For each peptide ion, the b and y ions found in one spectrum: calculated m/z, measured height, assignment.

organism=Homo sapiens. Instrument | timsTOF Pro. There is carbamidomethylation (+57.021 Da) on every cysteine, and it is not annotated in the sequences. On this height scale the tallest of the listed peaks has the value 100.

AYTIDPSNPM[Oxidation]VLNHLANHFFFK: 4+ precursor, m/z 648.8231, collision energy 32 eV
235.108 62 b2
294.181 80 y2
336.155 56 b3
441.250 13 y3
449.239 85 b4
564.266 86 b5
580.804 97 y9(2+)
588.318 69 y4
637.825 79 y10(2+)
694.367 100 y11(2+)
725.377 24 y5
743.901 89 y12(2+)
748.351 87 b7
817.419 42 y13(2+)
862.394 11 b8
865.945 87 y14(2+)
877.433 62 b16(2+)
910.457 51 y7
922.967 59 y15(2+)
966.483 61 y16(2+)
1015.009 81 y17(2+)
1023.541 47 y8
1072.523 55 y18(2+)
1160.600 32 y9
1274.643 27 y10

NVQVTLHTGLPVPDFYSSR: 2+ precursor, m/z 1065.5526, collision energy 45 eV
441.246 70 b4
659.315 13 y5
792.436 51 b7
871.394 14 y7
893.484 28 b8
1063.589 46 b10
1067.516 14 y9
1180.600 100 y10
1237.621 16 y11
1338.669 16 y12

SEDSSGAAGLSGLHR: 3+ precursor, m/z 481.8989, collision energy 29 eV
217.082 29 b2
312.178 56 y2
332.109 24 b3
341.703 52 y6(2+)
370.214 49 y7(2+)
419.141 28 b4
425.262 65 y3
441.251 45 y9(2+)
469.762 8 y10(2+)
482.283 100 y4
513.278 74 y11(2+)
569.315 75 y5
614.307 30 y13(2+)
634.231 35 b7
682.399 18 y6
705.269 20 b8
739.421 88 y7
762.290 25 b9
810.458 76 y8
881.495 28 y9
938.517 42 y10

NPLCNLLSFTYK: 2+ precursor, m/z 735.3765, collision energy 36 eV
310.176 59 y2
325.187 41 b3
411.224 45 y3
558.292 60 y4
645.324 100 y5
758.408 56 y6
871.492 22 y7
985.535 37 y8
1059.529 10 b9
1145.566 31 y9
1258.650 40 y10

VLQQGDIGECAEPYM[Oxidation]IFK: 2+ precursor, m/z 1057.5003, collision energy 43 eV
213.160 72 b2
294.181 42 y2
341.218 80 b3
407.265 51 y3
469.277 51 b4
526.298 52 b5
554.301 22 y4
641.325 48 b6
717.364 68 y5
754.409 41 b7
814.417 100 y6
940.473 11 b9
943.459 15 y7
1171.541 12 b11
1300.584 37 b12
1303.570 11 y10
1360.591 23 y11
1473.675 11 y12

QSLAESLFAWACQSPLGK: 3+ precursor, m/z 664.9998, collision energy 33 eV
395.200 63 y7(2+)
400.219 64 b4
414.271 26 y4
430.718 100 y8(2+)
501.303 41 y5
616.294 44 b6
629.362 53 y6
729.378 27 b7
789.392 55 y7
860.429 31 y8
1046.509 59 y9
1117.546 13 y10
1264.614 26 y11

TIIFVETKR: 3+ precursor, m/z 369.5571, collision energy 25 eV
303.214 9 y2
328.223 33 b3
390.224 34 y6(2+)
404.262 22 y3
533.304 22 y4
632.373 100 y5
779.441 46 y6
892.525 28 y7

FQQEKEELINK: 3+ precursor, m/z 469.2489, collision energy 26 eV
261.156 93 y2
276.134 48 b2
374.240 28 y3
395.690 44 b6(2+)
404.193 15 b3
437.256 100 y7(2+)
487.324 46 y4
501.777 27 y8(2+)
516.753 38 b8(2+)
533.235 63 b4
565.806 54 y9(2+)
616.366 66 y5
629.836 37 y10(2+)
630.317 25 b10(2+)
661.330 23 b5
745.409 37 y6
790.373 42 b6
873.504 7 y7
919.416 32 b7
1002.547 19 y8

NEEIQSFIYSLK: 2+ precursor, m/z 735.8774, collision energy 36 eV
244.093 38 b2
260.197 8 y2
347.229 43 y3
373.135 100 b3
486.219 32 b4
510.292 69 y4
614.278 7 b5
623.376 34 y5
701.310 6 b6
770.445 12 y6
848.378 9 b7
857.477 65 y7
961.463 5 b8
985.535 48 y8
1098.619 21 y9
1124.526 5 b9
1227.662 19 y10

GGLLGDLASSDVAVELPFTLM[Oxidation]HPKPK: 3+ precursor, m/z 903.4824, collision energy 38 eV
228.134 51 b3
398.240 100 b5
469.313 92 y4
484.273 93 y8(2+)
513.267 63 b6
606.334 48 y10(2+)
626.351 72 b7
662.876 55 y11(2+)
697.388 21 b8
784.420 29 b9
1006.530 41 y18(2+)
1042.048 55 y19(2+)
1098.590 62 y20(2+)
1156.104 68 y21(2+)
1156.584 55 b13
1184.615 63 y22(2+)
1211.661 35 y10
1241.156 31 y23(2+)
1324.745 61 y11

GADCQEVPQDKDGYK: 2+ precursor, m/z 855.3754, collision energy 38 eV
310.176 91 y2
367.198 57 y3
404.123 24 b4
482.225 63 y4
532.182 43 b5
610.320 67 y5
661.225 68 b6
725.346 46 y6
760.293 68 b7
853.405 20 y7
950.458 100 y8
1049.526 25 y9
1178.569 49 y10
1306.627 19 y11
1343.553 49 b12
1563.638 23 b14

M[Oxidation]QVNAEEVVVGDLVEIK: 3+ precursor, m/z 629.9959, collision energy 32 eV
276.101 61 b2
375.170 42 b3
488.308 10 y4
489.213 52 b4
560.250 31 b5
601.392 52 y5
689.292 10 b6
716.419 28 y6
773.440 26 y7
818.335 100 b7
872.509 19 y8
917.403 29 b8
971.577 36 y9
1016.472 9 b9

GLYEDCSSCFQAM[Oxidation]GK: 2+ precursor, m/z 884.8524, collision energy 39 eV
204.134 38 y2
334.176 44 b3
351.170 48 y3
422.207 58 y4
463.219 34 b4
550.265 100 y5
578.246 63 b5
697.334 62 y6
738.276 27 b6
825.308 19 b7
857.364 31 y7
912.340 37 b8
944.396 57 y8
1031.428 6 y9
1072.371 14 b9
1191.459 13 y10
1219.439 6 b10
1306.486 31 y11
1347.498 26 b11
1418.535 6 b12
1435.529 7 y12